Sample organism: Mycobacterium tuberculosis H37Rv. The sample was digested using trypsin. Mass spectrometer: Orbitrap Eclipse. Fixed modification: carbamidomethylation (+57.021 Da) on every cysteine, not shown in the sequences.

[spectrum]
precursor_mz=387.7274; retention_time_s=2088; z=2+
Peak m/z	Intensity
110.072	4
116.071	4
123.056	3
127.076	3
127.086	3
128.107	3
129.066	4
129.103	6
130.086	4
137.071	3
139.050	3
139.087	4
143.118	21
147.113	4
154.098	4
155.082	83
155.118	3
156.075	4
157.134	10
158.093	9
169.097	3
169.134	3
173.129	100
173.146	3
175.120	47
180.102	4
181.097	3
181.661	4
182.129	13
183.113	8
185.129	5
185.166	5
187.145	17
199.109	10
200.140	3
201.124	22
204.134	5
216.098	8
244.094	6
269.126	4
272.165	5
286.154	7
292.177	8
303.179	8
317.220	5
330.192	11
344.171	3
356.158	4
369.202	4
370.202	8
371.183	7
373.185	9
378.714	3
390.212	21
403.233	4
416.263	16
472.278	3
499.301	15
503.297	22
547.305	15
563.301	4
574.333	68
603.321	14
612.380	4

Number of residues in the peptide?
The peptide has 7 residues.

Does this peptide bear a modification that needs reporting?
No modifications to list.

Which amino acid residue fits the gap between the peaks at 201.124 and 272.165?
Observed 71.041, residue mass 71.037, matched to alanine (A).

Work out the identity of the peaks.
[(175.120, "y1 +R"), (303.179, "y2 +Q"), (390.212, "y3 +S"), (503.297, "y4 +I"), (574.333, "y5 +A"), (201.124, "b2 +SL"), (272.165, "b3 +A"), (472.278, "b5 +IS"), (158.093, "y1-NH3"), (286.154, "y2-NH3"), (373.185, "y3-NH3"), (183.113, "b2-H2O"), (173.129, "a2"), (157.134, "int(LA-CO)"), (185.129, "int(LA)"), (216.098, "int(SQ)")]

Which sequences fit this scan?
SLAISQR, 99%